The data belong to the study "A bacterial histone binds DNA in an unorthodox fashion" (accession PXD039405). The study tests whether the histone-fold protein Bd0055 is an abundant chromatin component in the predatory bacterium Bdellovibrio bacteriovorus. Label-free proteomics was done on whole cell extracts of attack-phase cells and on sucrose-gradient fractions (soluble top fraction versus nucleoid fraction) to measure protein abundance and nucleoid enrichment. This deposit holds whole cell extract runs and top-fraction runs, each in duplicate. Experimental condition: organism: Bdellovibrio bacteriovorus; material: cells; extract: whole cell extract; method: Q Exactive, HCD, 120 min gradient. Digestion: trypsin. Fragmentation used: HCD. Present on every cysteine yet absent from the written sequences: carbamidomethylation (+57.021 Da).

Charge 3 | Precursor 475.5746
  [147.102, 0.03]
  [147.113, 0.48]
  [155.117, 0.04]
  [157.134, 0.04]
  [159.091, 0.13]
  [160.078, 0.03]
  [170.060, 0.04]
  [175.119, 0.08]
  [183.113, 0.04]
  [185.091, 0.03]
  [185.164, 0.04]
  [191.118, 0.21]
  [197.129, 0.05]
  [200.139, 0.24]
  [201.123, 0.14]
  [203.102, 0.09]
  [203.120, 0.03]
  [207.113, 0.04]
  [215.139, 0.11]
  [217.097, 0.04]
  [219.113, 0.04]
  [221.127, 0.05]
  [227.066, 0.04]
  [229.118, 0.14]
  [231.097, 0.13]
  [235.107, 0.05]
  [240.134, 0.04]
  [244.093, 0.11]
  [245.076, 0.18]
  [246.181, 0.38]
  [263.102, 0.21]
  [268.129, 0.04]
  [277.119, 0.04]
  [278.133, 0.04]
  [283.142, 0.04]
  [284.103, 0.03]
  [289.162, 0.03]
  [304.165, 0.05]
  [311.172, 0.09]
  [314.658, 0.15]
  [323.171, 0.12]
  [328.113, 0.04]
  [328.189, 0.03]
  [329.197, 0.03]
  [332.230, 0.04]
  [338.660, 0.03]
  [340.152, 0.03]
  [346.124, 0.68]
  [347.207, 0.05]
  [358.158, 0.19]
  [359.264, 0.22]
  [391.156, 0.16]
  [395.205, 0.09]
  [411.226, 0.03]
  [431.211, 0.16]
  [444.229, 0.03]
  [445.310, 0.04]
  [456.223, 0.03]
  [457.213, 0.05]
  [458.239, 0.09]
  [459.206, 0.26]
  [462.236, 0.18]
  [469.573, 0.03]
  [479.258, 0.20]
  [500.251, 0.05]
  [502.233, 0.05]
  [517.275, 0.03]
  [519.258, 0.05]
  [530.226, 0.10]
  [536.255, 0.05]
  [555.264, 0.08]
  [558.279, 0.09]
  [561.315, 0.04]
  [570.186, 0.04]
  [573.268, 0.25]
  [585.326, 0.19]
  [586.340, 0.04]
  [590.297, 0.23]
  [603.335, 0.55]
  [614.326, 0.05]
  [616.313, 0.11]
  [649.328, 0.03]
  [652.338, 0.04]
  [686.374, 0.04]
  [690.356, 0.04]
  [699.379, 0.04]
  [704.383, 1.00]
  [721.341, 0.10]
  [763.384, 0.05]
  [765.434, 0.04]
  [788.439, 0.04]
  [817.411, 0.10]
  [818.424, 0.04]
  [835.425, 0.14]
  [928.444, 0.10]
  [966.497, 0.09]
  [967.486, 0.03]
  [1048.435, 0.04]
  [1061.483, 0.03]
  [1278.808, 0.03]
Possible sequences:
1. AKFDQMTEDLVK, 0.99
Formula: C62H101N15O21S
Intensity explained: 63%
Bond coverage: 9 of 11
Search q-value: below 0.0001
Protein's organism: Bdellovibrio bacteriovorus
Order taken from the database: A1-K2, E8-D9
Peaks accounted for:
| m/z | ion |
|---|---|
| 147.113 | y1 |
| 183.113 | b2-NH3 |
| 200.139 | b2 |
| 201.123 | int(DL-CO) |
| 203.102 | int(TE-CO) |
| 227.066 | int(ED-H2O) |
| 229.118 | int(DL) |
| 231.097 | int(TE) |
| 235.107 | int(FD-CO) |
| 244.093 | int(DQ) |
| 245.076 | int(ED) |
| 246.181 | y2 |
| 263.102 | int(FD) |
| 328.113 | int(TED-H2O) |
| 328.189 | int(DLV) |
| 329.197 | b3-H2O |
| 340.152 | int(EDL-H2O) |
| 346.124 | int(TED) |
| 347.207 | b3 |
| 358.158 | int(EDL) |
| 359.264 | y3 |
| 444.229 | b4-H2O |
| 459.206 | int(TEDL) |
| 462.236 | b4 |
| 469.573 | prec-H2O+++ |
| 519.258 | int(KFDQ) |
| 573.268 | b5-NH3 |
| 585.326 | y5-H2O |
| 590.297 | b5 |
| 603.335 | y5 |
| 686.374 | y6-H2O |
| 704.383 | y6 |
| 721.341 | b6 |
| 817.411 | y7-H2O |
| 835.425 | y7 |
| 1048.435 | b9-H2O |
| 1061.483 | y9-NH3 |